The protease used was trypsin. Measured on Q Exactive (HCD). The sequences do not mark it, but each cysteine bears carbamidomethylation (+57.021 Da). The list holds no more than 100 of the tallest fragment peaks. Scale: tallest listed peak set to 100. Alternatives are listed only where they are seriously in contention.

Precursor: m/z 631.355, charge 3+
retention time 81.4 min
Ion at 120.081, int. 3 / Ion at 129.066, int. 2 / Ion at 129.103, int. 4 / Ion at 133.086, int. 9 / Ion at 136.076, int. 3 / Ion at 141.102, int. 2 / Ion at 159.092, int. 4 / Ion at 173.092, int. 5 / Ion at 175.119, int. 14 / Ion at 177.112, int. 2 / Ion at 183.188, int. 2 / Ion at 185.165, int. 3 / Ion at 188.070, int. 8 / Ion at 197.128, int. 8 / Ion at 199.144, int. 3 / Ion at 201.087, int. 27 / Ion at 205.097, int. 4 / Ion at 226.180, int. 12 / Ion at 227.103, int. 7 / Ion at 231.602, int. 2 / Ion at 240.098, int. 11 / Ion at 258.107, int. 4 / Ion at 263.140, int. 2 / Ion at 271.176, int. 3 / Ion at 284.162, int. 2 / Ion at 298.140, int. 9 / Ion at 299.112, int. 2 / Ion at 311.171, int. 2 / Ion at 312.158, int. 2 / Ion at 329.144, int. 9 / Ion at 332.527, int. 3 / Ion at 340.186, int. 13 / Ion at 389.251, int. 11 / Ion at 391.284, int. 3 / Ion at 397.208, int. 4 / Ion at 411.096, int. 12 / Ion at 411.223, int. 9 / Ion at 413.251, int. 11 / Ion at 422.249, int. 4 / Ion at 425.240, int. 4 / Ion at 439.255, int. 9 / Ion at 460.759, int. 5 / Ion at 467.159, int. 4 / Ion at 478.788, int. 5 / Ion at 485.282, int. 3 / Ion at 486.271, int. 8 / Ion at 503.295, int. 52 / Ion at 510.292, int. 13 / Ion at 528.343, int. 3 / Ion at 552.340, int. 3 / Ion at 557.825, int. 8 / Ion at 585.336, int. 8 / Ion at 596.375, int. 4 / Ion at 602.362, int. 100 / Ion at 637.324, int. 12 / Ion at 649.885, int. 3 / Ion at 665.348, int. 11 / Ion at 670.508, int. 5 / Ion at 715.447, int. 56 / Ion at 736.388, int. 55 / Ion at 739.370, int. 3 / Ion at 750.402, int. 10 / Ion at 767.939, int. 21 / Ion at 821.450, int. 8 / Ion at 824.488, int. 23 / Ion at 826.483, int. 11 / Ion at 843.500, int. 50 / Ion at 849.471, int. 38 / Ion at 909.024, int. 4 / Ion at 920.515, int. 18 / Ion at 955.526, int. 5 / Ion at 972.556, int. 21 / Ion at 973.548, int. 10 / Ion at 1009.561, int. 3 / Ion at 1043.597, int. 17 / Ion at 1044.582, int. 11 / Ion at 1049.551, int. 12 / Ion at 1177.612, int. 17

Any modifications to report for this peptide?
No modification to report.

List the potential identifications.
VPELPEAIAEQLVNTIR
Estimated probability: 0.99

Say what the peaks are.
173.092 is internal EA-28; 175.119 is y1; 197.128 is b2; 201.087 is internal EA; 227.103 is internal PE; 240.098 is internal EQ-18; 258.107 is internal EQ; 271.176 is y2-17; 298.140 is internal PEA; 329.144 is internal AEQ; 340.186 is internal PEL; 389.251 is y3; 411.223 is internal LPEA; 413.251 is y7-18^2+; 439.255 is b4; 485.282 is y4-18; 486.271 is y4-17; 503.295 is y4; 585.336 is y5-17; 602.362 is y5; 637.324 is internal PELPEA; 665.348 is b6; 715.447 is y6; 736.388 is b7; 826.483 is y7-17; 843.500 is y7; 849.471 is b8; 920.515 is b9; 955.526 is y8-17; 972.556 is y8; 1049.551 is b10; 1177.612 is b11

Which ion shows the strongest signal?
m/z 602.362 = y5; the last 5 residues (VNTIR), charge 1+.

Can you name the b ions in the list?
b2, b4, b6, b7, b8, b9, b10 and b11.

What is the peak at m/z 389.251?
You are looking at y3 at m/z 389.251, which corresponds to the last 3 residues (TIR), charge 1+.